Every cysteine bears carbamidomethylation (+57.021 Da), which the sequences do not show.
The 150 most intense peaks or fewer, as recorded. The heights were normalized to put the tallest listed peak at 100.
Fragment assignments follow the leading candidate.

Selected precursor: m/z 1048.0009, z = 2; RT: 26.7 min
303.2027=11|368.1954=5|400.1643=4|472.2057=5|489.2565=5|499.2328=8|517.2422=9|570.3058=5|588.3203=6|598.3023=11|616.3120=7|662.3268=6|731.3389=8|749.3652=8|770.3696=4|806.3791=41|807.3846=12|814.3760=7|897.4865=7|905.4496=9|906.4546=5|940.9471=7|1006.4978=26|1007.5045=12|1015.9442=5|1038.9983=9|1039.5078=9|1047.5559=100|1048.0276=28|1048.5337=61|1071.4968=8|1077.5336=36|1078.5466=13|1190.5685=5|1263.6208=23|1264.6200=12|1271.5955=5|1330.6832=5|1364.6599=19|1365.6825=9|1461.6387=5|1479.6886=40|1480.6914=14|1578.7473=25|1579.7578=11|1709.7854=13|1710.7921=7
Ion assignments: 303.20 y3 | 662.33 y6 | 749.37 y7 | 806.38 y8 | 905.45 y9 | 1006.50 y10 | 1077.53 y11 | 1263.62 y12 | 1364.66 y13 | 1479.69 y14 | 1578.75 y15 | 1709.79 y16 | 517.24 b6 | 616.31 b7 | 731.34 b8 | 368.20 b5-H2O | 499.23 b6-H2O | 598.30 b7-H2O | 814.38 b9-H2O | 1071.50 b11-H2O | 1271.60 b13-H2O | 588.32 a7 | 1039.00 precursor-H2O++ | 807.38 y8 isotope | 906.45 y9 isotope | 1007.50 y10 isotope | 1039.51 precursor-H2O++ isotope | 1264.62 y12 isotope | 1480.69 y14 isotope | 1579.76 y15 isotope | 1710.79 y16 isotope
Peptide: VGAGTMVDTWATVGSCAQVGK (0.99)
PTMs: only the fixed ones
Formula: C88H143N25O30S2
Theoretical neutral mass: 2093.9874 Da
Mass error: -0.1 ppm
Share of listed intensity explained: 61%
Cleavages seen: 12 of 20
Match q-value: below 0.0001
Stretches of unproven order: V1-T5, C16-Q18, V19-K21

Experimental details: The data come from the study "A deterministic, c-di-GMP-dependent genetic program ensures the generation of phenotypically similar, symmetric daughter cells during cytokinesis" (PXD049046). The origin of the sample is Myxococcus xanthus. Sample conditions: material: cells; treatment: biotin 100 µM and cephalexin 35 µg/ml; time: 4 h; medium: 1% CTT liquid medium; extract: streptavidin enrichment of biotinylated proteins, on-bead tryptic digest. The proteins underwent trypsin digestion. For these measurements the instrument was Orbitrap Exploris 480 and fragmentation was done by HCD.